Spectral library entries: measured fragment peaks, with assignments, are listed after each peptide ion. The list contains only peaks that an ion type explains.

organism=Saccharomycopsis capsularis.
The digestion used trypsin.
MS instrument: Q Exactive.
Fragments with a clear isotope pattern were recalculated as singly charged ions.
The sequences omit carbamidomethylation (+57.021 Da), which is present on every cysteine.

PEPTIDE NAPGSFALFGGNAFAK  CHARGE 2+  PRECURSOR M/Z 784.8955
120.0808 80 F immonium
127.0871 15 int(PG-CO)
129.1021 39 y1-H2O+
130.0861 28 y1-NH3+
147.1126 50 y1+
155.0814 59 int(PG)
158.0922 62 a2+
169.0972 15 int(AP)
186.0872 23 b2+
200.1395 8 y2-H2O+
201.1234 17 y2-NH3+
218.1497 31 y2+
224.1027 38 int(PGS-H2O)
242.1133 65 int(PGS)
288.1336 12 int(SFA-H2O)
306.1463 8 int(SFA)
365.2180 14 y3+
389.1829 13 int(PGSF)
436.2559 9 y4+
460.2185 32 int(PGSFA)
573.3029 18 int(PGSFAL)
664.3403 71 y7+
811.4075 100 y8+
924.4973 49 y9+
995.5264 37 y10+
1142.5968 13 y11+
1229.6212 13 y12+
1383.7025 43 y14+
Conf.: confident, 99%

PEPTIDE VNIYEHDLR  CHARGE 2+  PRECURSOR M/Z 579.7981
102.0550 5 E immonium
110.0711 21 H immonium
112.0870 3 R-NH3 immonium
136.0752 100 Y immonium
158.0922 4 y1-NH3+
175.1183 20 y1+
186.1232 5 a2+
197.0908 13 b2-NH3+
214.1177 50 b2+
265.1177 18 int(YE-CO)
270.6487 3 y4++
288.2021 46 y2+
293.1113 6 int(YE)
327.2001 6 b3+
403.2273 5 y3+
416.6999 6 y6++
540.2892 15 y4+
669.3286 19 y5+
832.3903 38 y6+
Conf.: confident, 99%